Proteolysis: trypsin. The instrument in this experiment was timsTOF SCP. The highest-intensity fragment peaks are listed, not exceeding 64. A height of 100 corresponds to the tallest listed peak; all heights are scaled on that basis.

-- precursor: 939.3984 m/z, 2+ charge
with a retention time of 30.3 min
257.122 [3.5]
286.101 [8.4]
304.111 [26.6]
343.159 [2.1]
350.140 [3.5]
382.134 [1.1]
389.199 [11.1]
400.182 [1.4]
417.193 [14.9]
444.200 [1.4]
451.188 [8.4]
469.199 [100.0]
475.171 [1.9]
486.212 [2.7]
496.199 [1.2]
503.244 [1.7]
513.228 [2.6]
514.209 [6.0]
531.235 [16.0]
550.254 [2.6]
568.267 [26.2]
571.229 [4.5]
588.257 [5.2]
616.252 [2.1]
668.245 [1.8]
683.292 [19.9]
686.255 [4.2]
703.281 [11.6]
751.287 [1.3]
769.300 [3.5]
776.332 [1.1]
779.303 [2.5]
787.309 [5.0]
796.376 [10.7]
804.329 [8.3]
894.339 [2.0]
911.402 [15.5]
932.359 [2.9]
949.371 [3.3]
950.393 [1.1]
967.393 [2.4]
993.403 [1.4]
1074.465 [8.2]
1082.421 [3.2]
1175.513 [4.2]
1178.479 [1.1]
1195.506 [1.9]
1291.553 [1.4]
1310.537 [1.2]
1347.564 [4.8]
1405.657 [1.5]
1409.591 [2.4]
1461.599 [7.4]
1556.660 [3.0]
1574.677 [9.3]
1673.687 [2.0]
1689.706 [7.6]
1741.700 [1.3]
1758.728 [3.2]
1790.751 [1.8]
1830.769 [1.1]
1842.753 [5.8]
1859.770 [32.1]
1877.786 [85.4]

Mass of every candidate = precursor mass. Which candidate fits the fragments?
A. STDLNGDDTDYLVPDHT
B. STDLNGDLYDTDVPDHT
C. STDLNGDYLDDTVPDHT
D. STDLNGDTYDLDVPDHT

Option: D; peptide: STDLNGDTYDLDVPDHT. Matched b and y ions by option: 17 for A, 19 for B, 17 for C and 25 for D.

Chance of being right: 0.99
Peak assignments:
469.199 y4
1877.786 p
304.111 b3
568.267 y5
683.292 y6
531.235 b5
911.402 y8
417.193 b4
703.281 b7
389.199 a4
796.376 y7
1574.677 y14
286.101 b3-H2O
451.188 y4-H2O
804.329 b8
1074.465 y9
1689.706 y15
1461.599 y13
514.209 b5-NH3
588.257 b6
787.309 b8-NH3
1347.564 y12
571.229 b6-NH3
686.255 b7-NH3
1175.513 y10
350.140 internal PDH
257.122 y2
949.371 b9-H2O
1082.421 b10
1758.728 b16
1556.660 y14-H2O
550.254 y5-H2O
513.228 b5-H2O
1409.591 b13
967.393 b9
343.159 internal DLN
1195.506 b11
1790.751 y16
503.244 a5
400.182 internal DLNG
1741.700 b16-NH3
1310.537 b12
1178.479 b11-NH3
776.332 a8